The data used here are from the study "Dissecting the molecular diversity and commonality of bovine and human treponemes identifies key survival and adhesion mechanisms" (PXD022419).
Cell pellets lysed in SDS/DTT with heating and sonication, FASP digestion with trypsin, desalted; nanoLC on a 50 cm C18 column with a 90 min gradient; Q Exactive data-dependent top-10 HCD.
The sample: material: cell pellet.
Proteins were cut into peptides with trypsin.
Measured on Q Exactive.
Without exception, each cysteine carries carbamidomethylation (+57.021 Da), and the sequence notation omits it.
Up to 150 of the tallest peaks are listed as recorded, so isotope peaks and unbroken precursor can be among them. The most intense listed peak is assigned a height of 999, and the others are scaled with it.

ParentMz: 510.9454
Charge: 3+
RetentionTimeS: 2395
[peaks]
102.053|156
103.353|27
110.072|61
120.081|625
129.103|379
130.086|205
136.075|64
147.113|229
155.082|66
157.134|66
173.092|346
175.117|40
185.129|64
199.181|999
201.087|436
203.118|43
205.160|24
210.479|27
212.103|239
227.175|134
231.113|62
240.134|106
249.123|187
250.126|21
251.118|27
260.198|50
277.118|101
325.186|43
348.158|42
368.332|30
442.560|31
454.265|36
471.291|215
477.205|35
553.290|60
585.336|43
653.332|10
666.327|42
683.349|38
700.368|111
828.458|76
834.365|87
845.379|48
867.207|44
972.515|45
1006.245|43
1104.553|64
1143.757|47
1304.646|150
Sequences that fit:
* LIAEFEKDNPNIK	99%
Mods: none
Molecular formula: C69H111N17O22
Calculated mass: 1529.8090 Da
Precursor error: +3.5 ppm
Matched intensity: 81%
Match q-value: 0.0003
Identified fragments:
a2	199.181
immonium F	120.081
internal AE	201.087
y1-H2O	129.103
internal AE-CO	173.092
internal NP	212.103
y1	147.113
y4	471.291
y1-NH3	130.086
internal EF-CO	249.123
immonium E	102.053
y11	1304.646
b2	227.175
y6	700.368
internal EF	277.118
y7	828.458
internal IA-CO	157.134
internal IA	185.129
y2	260.198
internal PNI	325.186
y5	585.336
internal AEF	348.158
y4-NH3	454.265
internal EF-CO 13C	250.126